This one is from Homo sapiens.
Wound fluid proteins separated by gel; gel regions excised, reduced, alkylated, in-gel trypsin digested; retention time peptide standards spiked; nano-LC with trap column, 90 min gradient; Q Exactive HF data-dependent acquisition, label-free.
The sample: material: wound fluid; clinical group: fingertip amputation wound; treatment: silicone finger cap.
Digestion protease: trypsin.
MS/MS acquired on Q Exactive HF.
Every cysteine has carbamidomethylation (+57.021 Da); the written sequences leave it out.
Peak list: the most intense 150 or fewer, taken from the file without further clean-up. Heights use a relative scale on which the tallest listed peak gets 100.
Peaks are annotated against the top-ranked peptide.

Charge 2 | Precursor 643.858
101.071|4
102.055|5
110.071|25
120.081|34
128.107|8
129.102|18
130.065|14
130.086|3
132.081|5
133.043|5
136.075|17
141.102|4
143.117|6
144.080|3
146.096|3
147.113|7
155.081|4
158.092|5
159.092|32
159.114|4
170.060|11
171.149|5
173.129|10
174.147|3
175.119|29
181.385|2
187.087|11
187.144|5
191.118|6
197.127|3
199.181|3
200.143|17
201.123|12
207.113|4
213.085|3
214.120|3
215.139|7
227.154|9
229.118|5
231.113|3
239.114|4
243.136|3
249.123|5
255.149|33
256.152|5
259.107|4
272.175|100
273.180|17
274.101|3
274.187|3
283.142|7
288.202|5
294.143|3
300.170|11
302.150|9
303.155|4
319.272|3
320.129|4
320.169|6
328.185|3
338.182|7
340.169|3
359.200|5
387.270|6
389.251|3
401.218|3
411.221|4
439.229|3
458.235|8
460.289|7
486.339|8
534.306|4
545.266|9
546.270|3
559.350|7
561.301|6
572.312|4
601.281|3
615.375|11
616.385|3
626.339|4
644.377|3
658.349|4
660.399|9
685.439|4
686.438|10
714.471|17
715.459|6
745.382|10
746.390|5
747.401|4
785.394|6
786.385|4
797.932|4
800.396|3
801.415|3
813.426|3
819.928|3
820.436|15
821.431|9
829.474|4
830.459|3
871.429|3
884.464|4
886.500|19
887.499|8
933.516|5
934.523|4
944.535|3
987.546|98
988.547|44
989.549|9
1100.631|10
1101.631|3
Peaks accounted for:
imm. E 102.055
y_1-NH3 158.092
imm. W 159.092
y_1 175.119
a_2 272.175
a_2 isotope 273.180
int(TGD) 274.101
y_2 288.202
b_2 300.170
int(VEV) 328.185
y_3 387.270
b_3 401.218
b_4 458.235
y_4 486.339
y_5 615.375
y_7 829.474
y_8 886.500
y_8 isotope 887.499
y_9 987.546
y_9 isotope 988.547
y_9 2nd isotope 989.549
y_10 1100.631
y_10 isotope 1101.631
Leading candidate: WITGDVEVVLR [near certain, 99%]
Chemical formula: C59H95N15O17; Theoretical neutral mass: 1285.7030 Da; Explained intensity: 42%; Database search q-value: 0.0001; Source protein: Polyunsaturated fatty acid 5-lipoxygenase (ALOX5, P09917); Residues: 103-113; Protein's organism: Homo sapiens; Measured neutral mass: 1285.701 Da